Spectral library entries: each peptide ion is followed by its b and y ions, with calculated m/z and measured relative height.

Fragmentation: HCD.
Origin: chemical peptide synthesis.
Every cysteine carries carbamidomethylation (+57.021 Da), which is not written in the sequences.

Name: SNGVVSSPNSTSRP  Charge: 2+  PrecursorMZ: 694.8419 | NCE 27
116.071 | 0.119 "y1+"
202.082 | 0.118 "b2+"
259.104 | 0.384 "b3+"
272.172 | 0.044 "y2+"
358.172 | 0.435 "b4+"
457.241 | 0.154 "b5+"
460.251 | 0.046 "y4+"
637.310 | 0.308 "b13++"
758.379 | 0.569 "y7+"
845.411 | 0.291 "y8+"
932.443 | 1.000 "y9+"
1031.512 | 0.970 "y10+"
1187.601 | 0.076 "y12+"
1273.613 | 0.053 "b13+"

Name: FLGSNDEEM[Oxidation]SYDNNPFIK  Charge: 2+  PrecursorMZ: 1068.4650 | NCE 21
147.113 | 0.285 "y1+"
260.197 | 0.186 "y2+"
261.160 | 0.120 "b2+"
318.181 | 0.049 "b3+"
405.213 | 0.085 "b4+"
407.265 | 0.088 "y3+"
504.318 | 1.000 "y4+"
519.256 | 0.133 "b5+"
618.361 | 0.249 "y5+"
634.283 | 0.200 "b6+"
732.404 | 0.286 "y6+"
763.326 | 0.140 "b7+"
847.431 | 0.467 "y7+"
866.362 | 0.058 "y14++"
892.368 | 0.167 "b8+"
909.878 | 0.162 "y15++"
938.389 | 0.975 "y16++"
994.931 | 0.134 "y17++"
1010.494 | 0.259 "y8+"
1039.404 | 0.150 "b9+"
1097.526 | 0.445 "y9+"
1126.436 | 0.079 "b10+"
1244.562 | 0.253 "y10+"
1289.499 | 0.111 "b11+"
1373.604 | 0.227 "y11+"
1404.526 | 0.089 "b12+"
1502.647 | 0.139 "y12+"
1518.569 | 0.041 "b13+"
1617.674 | 0.109 "y13+"
1632.612 | 0.168 "b14+"
1729.665 | 0.016 "b15+"
1731.717 | 0.069 "y14+"
1818.749 | 0.018 "y15+"
1875.770 | 0.056 "y16+"
1989.817 | 0.023 "b17+"

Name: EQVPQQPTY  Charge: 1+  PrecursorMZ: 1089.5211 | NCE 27
182.081 | 0.004 "y1+"
258.108 | 0.063 "b2+"
283.129 | 0.085 "y2+"
357.177 | 0.065 "b3+"
380.182 | 0.140 "y3+"
454.230 | 0.009 "b4+"
508.240 | 0.208 "y4+"
582.288 | 0.035 "b5+"
636.299 | 0.018 "y5+"
710.347 | 0.279 "b6+"
733.352 | 1.000 "y6+"
807.400 | 0.011 "b7+"
832.420 | 0.125 "y7+"
908.447 | 0.010 "b8+"

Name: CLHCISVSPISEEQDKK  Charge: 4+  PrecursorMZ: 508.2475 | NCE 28
138.108 | 0.038 "y2++"
147.113 | 0.059 "y1+"
206.094 | 0.007 "b3++"
259.650 | 0.004 "y4++"
275.208 | 0.205 "y2+"
286.109 | 0.070 "b4++"
324.172 | 0.008 "y5++"
342.651 | 0.046 "b5++"
358.521 | 0.223 "y9+++"
386.167 | 0.231 "b6++"
387.531 | 0.105 "y10+++"
390.235 | 0.038 "y3+"
411.181 | 0.136 "b3+"
432.209 | 0.131 "y7++"
435.702 | 0.033 "b7++"
479.218 | 0.171 "b8++"
488.751 | 0.130 "y8++"
518.293 | 0.053 "y4+"
527.744 | 0.067 "b9++"
537.277 | 1.000 "y9++"
540.603 | 0.005 "y14+++"
571.212 | 0.200 "b4+"
580.793 | 0.843 "y10++"
586.289 | 0.044 "y15+++"
623.984 | 0.006 "y16+++"
627.802 | 0.007 "b11++"
630.328 | 0.136 "y11++"
647.336 | 0.100 "y5+"
673.844 | 0.222 "y12++"
684.296 | 0.137 "b5+"
730.386 | 0.015 "y13++"
771.328 | 0.224 "b6+"
776.378 | 0.090 "y6+"
810.401 | 0.005 "y14++"
863.411 | 0.610 "y7+"
870.396 | 0.074 "b7+"
957.428 | 0.078 "b8+"
976.495 | 0.113 "y8+"
1073.547 | 0.085 "y9+"
1160.579 | 0.032 "y10+"

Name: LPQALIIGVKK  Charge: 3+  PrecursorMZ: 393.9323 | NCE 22
147.113 | 0.024 "y1+"
211.144 | 0.050 "b2+"
216.152 | 0.033 "y4++"
272.694 | 0.155 "y5++"
275.208 | 0.036 "y2+"
329.237 | 0.023 "y6++"
339.203 | 0.009 "b3+"
374.276 | 0.022 "y3+"
385.779 | 0.008 "y7++"
410.240 | 0.122 "b4+"
421.297 | 0.033 "y8++"
431.298 | 0.434 "y4+"
485.326 | 0.124 "y9++"
517.342 | 0.007 "b10++"
523.324 | 0.314 "b5+"
533.853 | 1.000 "y10++"
544.382 | 0.251 "y5+"
636.408 | 0.261 "b6+"
657.466 | 0.039 "y6+"
749.492 | 0.005 "b7+"
770.550 | 0.021 "y7+"
806.513 | 0.006 "b8+"
841.587 | 0.044 "y8+"
969.646 | 0.010 "y9+"

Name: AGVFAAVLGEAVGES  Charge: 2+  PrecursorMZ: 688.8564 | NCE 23
106.050 | 0.159 "y1+"
228.134 | 0.114 "b3+"
235.092 | 0.090 "y2+"
292.114 | 0.239 "y3+"
391.182 | 0.252 "y4+"
446.240 | 0.305 "b5+"
462.219 | 0.162 "y5+"
517.277 | 0.568 "b6+"
616.345 | 0.927 "b7+"
648.284 | 0.440 "y7+"
729.429 | 0.604 "b8+"
761.368 | 1.000 "y8+"
786.451 | 0.138 "b9+"
860.436 | 0.199 "y9+"
915.493 | 0.233 "b10+"
931.473 | 0.139 "y10+"
986.531 | 0.439 "b11+"
1002.510 | 0.109 "y11+"
1085.599 | 0.428 "b12+"
1142.620 | 0.110 "b13+"
1149.579 | 0.202 "y12+"

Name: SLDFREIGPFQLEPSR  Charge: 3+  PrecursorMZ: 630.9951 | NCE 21
175.119 | 0.015 "y1+"
180.106 | 0.013 "y3++"
201.123 | 0.230 "b2+"
262.151 | 0.013 "y2+"
301.169 | 0.043 "y5++"
316.150 | 0.073 "b3+"
359.204 | 0.507 "y3+"
365.198 | 0.107 "y6++"
374.685 | 0.013 "b6++"
431.227 | 0.026 "b7++"
459.738 | 0.052 "b8++"
463.219 | 0.006 "b4+"
487.259 | 0.403 "y8++"
488.246 | 0.586 "y4+"
508.264 | 0.103 "b9++"
515.769 | 0.363 "y9++"
572.311 | 0.032 "y10++"
581.798 | 0.154 "b10++"
601.330 | 0.768 "y5+"
619.320 | 0.041 "b5+"
636.833 | 0.111 "y11++"
645.828 | 0.612 "b11++"
702.370 | 0.361 "b12++"
714.883 | 0.056 "y12++"
729.389 | 0.297 "y6+"
748.362 | 0.070 "b6+"
766.891 | 0.206 "b13++"
788.418 | 0.162 "y13++"
815.417 | 0.012 "b14++"
845.931 | 1.000 "y14++"
858.933 | 0.005 "b15++"
861.446 | 0.381 "b7+"
876.457 | 0.107 "y7+"
918.468 | 0.330 "b8+"
973.510 | 0.046 "y8+"
1030.532 | 0.084 "y9+"
1162.589 | 0.135 "b10+"
1290.648 | 0.050 "b11+"

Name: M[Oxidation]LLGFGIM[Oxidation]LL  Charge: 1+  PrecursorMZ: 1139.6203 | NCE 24
578.301 | 0.083 "b5+"
635.322 | 0.172 "b6+"
709.395 | 0.119 "y6+"
748.406 | 0.309 "b7+"
766.417 | 0.343 "y7+"
879.501 | 0.151 "y8+"
895.442 | 0.615 "b8+"
1008.526 | 1.000 "b9+"

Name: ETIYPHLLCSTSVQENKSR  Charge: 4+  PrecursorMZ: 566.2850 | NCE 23
175.119 | 0.001 "y1+"
231.098 | 0.015 "b2+"
344.182 | 0.003 "b3+"
350.184 | 0.003 "y9+++"
379.195 | 0.003 "y10+++"
381.199 | 0.004 "y6++"
430.733 | 0.005 "y7++"
432.538 | 0.013 "y11+++"
470.233 | 0.003 "y12+++"
474.249 | 0.021 "y8++"
507.245 | 0.002 "b4+"
524.773 | 0.021 "y9++"
553.614 | 0.136 "y14+++"
568.289 | 0.069 "y10++"
585.965 | 1.000 "y15+++"
633.331 | 0.009 "y5+"
640.320 | 0.328 "y16+++"
648.304 | 0.071 "y11++"
678.014 | 0.086 "y17+++"
704.846 | 0.025 "y12++"
711.697 | 0.011 "y18+++"
761.388 | 0.048 "y13++"
761.390 | 0.048 "y6+"
829.918 | 0.008 "y14++"
860.458 | 0.003 "y7+"
878.444 | 0.016 "y15++"

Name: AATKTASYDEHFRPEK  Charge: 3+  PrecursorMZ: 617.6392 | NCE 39
143.081 | 0.390 "b2+"
147.113 | 1.000 "y1+"
244.129 | 0.168 "b3+"
373.208 | 0.374 "y3+"
471.743 | 0.165 "y7++"
529.309 | 0.351 "y4+"
654.304 | 0.375 "y10++"
676.378 | 0.897 "y5+"
689.823 | 0.311 "y11++"
740.347 | 0.276 "y12++"
813.437 | 0.441 "y6+"
942.479 | 0.516 "y7+"
1057.506 | 0.374 "y8+"

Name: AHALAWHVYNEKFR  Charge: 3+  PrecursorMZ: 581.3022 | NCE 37
175.119 | 0.325 "y1+"
209.103 | 0.981 "b2+"
280.140 | 0.245 "b3+"
322.187 | 0.094 "y2+"
393.224 | 0.097 "b4+"
394.204 | 0.091 "b7++"
428.719 | 0.031 "y6++"
450.282 | 0.130 "y3+"
464.262 | 0.126 "b5+"
546.783 | 0.264 "y8++"
639.823 | 0.087 "y9++"
650.341 | 0.102 "b6+"
675.341 | 0.071 "y10++"
693.368 | 0.272 "y5+"
731.883 | 0.043 "y11++"
767.402 | 0.085 "y12++"
787.400 | 0.030 "b7+"
856.431 | 1.000 "y6+"
955.500 | 0.666 "y7+"
1092.558 | 0.336 "y8+"

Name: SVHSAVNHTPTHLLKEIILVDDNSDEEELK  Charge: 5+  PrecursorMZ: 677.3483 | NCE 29
147.113 | 0.291 "y1+"
187.108 | 0.139 "b2+"
260.197 | 0.418 "y2+"
324.166 | 0.339 "y5++"
324.167 | 0.339 "b3+"
381.679 | 0.039 "y6++"
389.239 | 0.153 "y3+"
411.199 | 0.096 "b4+"
416.707 | 0.299 "b8++"
423.543 | 0.065 "b12+++"
425.195 | 0.047 "y7++"
461.237 | 0.039 "b13+++"
467.230 | 0.671 "b9++"
482.236 | 0.117 "b5+"
518.282 | 0.325 "y4+"
566.281 | 0.060 "b11++"
581.304 | 0.076 "b6+"
584.644 | 0.138 "b16+++"
622.339 | 0.483 "b17+++"
630.318 | 0.059 "y16+++"
634.810 | 0.205 "b12++"
647.325 | 0.558 "y5+"
660.034 | 1.000 "b18+++"
691.352 | 0.163 "b13++"
695.347 | 0.134 "b7+"
697.729 | 0.536 "b19+++"
730.751 | 0.108 "b20+++"
747.894 | 0.212 "b14++"
762.352 | 0.827 "y6+"
769.094 | 0.129 "b21+++"
807.436 | 0.202 "b22+++"
811.942 | 0.085 "b15++"
832.406 | 0.079 "b8+"
845.450 | 0.096 "b23+++"
849.384 | 0.682 "y7+"
876.463 | 0.137 "b16++"
933.005 | 0.192 "b17++"
963.427 | 0.230 "y8+"
989.547 | 0.182 "b18++"
1046.089 | 0.054 "b19++"
1078.453 | 0.180 "y9+"
1193.480 | 0.358 "y10+"
1292.549 | 0.057 "y11+"